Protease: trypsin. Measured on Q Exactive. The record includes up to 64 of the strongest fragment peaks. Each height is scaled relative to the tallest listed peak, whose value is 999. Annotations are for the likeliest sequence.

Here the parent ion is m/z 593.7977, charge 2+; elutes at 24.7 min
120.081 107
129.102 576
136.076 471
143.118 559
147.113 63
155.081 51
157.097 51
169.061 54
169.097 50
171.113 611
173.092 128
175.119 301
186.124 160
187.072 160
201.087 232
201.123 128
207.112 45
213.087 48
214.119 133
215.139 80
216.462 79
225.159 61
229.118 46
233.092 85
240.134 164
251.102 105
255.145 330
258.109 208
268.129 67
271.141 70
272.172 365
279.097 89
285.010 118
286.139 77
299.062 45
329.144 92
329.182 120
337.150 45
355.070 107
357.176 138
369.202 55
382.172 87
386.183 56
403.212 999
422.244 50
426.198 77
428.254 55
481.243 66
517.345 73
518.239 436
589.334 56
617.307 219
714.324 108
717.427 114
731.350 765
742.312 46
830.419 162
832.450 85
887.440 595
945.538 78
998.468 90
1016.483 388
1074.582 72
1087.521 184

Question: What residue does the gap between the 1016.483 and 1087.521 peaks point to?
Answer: Gap 71.038: alanine (A), residue mass 71.037.

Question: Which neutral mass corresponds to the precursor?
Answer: Applying (m/z − 1.00728) × 2 yields 1185.581 Da.

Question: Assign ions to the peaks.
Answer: 175.119 is y1 +R; 272.172 is y2 +P; 403.212 is y3 +M; 518.239 is y4 +D; 617.307 is y5 +V; 731.350 is y6 +N; 830.419 is y7 +V; 887.440 is y8 +G; 1016.483 is y9 +E; 1087.521 is y10 +A; 171.113 is b2 +VA; 357.176 is b4 +EG; 255.145 is y2-NH3; 386.183 is y3-NH3; 714.324 is y6-NH3; 998.468 is y9-H2O; 143.118 is a2; 329.182 is a4; 129.102 is int GV-CO; 157.097 is int GV; 169.061 is int EG-H2O; 173.092 is int AE-CO; 186.124 is int VN-CO; 187.072 is int EG; 201.087 is int AE; 214.119 is int VN; 258.109 is int AEG; 268.129 is int EGV-H2O; 271.141 is int GVN; 286.139 is int EGV; 329.144 is int NVD

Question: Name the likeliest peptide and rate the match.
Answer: VAEGVNVDMPR (high)

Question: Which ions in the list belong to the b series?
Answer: b2 and b4.

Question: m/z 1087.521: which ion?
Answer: The ion y10 accounts for m/z 1087.521: the last 10 residues (AEGVNVDMPR), charge 1+.

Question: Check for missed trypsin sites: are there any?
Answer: None were missed.

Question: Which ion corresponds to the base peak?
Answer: For m/z 403.212, the assignment is y3: the last 3 residues (MPR), charge 1+.